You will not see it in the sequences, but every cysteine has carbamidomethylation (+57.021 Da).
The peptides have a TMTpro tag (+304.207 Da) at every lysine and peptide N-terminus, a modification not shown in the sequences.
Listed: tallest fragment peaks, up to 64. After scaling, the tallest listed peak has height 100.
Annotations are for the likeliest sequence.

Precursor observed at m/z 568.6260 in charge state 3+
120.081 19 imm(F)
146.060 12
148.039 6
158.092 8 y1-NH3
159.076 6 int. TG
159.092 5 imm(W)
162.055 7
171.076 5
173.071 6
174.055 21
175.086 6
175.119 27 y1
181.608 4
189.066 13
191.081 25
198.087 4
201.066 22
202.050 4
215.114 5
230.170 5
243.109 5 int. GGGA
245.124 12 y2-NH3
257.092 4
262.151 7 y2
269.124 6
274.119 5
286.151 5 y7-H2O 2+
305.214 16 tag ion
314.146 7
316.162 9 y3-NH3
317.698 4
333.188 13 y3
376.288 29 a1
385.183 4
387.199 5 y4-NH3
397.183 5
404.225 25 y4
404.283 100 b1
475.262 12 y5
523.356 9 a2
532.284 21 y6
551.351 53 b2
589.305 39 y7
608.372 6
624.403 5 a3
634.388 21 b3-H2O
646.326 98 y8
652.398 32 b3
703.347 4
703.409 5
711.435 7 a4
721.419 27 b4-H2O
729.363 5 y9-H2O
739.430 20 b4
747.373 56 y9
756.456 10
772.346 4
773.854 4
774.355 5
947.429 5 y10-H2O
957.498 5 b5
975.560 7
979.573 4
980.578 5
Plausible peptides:
  VFTSW[+31.9898]TGGGAAASR - 0.90
Chemical formula: C68[13C]7H115N19[15N]2O24
Calculated mass: 1702.8599 Da
Explained intensity: 75%
Bond coverage: 13 of 13
Source protein: Protease 1 (P15636)
Residues: 435-448
Protein's organism: Achromobacter lyticus
Order not fixed by the main ion series: none

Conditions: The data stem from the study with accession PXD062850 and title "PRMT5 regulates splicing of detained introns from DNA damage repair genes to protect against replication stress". Sample species: Homo sapiens. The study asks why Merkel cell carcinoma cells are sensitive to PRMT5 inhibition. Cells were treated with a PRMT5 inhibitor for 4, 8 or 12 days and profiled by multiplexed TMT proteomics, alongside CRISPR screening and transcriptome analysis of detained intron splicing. Conditions of this sample: material: Merkel cell carcinoma cells. The digestion used trypsin. Fragmentation by HCD; spectra measured on Orbitrap Eclipse.